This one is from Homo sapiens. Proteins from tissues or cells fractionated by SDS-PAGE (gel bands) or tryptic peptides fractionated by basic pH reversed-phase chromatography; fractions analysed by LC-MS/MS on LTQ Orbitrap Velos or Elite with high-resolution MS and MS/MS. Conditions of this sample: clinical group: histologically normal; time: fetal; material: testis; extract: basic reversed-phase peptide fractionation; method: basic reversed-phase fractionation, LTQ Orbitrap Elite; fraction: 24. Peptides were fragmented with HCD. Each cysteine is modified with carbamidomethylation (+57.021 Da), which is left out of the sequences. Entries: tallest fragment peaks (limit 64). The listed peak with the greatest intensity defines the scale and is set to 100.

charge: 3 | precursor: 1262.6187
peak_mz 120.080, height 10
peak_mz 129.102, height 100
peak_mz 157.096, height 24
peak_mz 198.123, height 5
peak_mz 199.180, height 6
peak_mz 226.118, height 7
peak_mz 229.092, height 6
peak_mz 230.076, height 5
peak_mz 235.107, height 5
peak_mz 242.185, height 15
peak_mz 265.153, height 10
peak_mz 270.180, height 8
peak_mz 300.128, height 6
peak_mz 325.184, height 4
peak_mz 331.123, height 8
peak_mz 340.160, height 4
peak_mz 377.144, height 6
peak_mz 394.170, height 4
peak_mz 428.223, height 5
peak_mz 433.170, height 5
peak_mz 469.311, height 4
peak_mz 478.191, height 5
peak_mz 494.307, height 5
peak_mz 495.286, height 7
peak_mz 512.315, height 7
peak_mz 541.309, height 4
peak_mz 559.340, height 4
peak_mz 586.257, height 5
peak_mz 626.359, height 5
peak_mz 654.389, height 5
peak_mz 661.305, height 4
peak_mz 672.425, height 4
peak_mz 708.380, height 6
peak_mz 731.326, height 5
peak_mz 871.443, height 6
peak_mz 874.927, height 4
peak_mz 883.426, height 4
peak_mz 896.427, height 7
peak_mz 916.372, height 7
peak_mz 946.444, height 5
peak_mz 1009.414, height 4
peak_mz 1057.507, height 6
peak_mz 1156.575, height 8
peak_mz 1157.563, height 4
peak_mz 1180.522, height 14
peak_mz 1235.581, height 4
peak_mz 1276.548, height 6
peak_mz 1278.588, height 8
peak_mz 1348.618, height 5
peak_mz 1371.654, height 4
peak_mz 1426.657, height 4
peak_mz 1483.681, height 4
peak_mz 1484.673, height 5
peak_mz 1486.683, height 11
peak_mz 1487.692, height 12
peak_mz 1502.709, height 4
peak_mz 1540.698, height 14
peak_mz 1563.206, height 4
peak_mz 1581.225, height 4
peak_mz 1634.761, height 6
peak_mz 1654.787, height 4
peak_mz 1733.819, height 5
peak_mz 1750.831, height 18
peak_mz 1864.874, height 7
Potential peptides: {"(carb)-LIKNNASTDYDLSDKSINPLGGFVHYGEVTNDFV": "90%"}
Mods: carbamylation on the N-terminus | Molecular formula: C168H253N43O57 | Calculated monoisotopic mass: 3784.8220 Da | Intensity explained: 63% | Cleavages seen: 12 of 33 | From protein: Large ribosomal subunit protein uL3 (RPL3, P39023) | Residues: 298-331 | Stretches of unproven order: K3-N4, A6-D11, L12-I17, P19-L20, F23-V24, H25-D32, F33-V34
Matched peaks:
m/z 265.153: y(2) +FV
m/z 1180.522: y(10)
m/z 1426.657: y(12) +FV
m/z 1483.681: y(13) +G
m/z 1540.698: y(14) +G
m/z 1750.831: y(16) +PL
m/z 1864.874: y(17) +N
m/z 157.096: b(1) +(carb)-L
m/z 270.180: b(2) +I
m/z 512.315: b(4) +KN
m/z 626.359: b(5) +N
m/z 1278.588: b(11)
m/z 1733.819: y(16)-NH3
m/z 494.307: b(4)-H2O
m/z 495.286: b(4)-NH3
m/z 896.427: b(16)-NH3^2+
m/z 129.102: a(1)
m/z 242.185: a(2)
m/z 229.092: int NN
m/z 230.076: int ND
m/z 300.128: int NNA
m/z 325.184: int INP
m/z 331.123: int TND
m/z 377.144: int NDF
m/z 428.223: int KNNA
m/z 478.191: int TNDF
m/z 120.080: immonium F
m/z 1484.673: y(13) isotope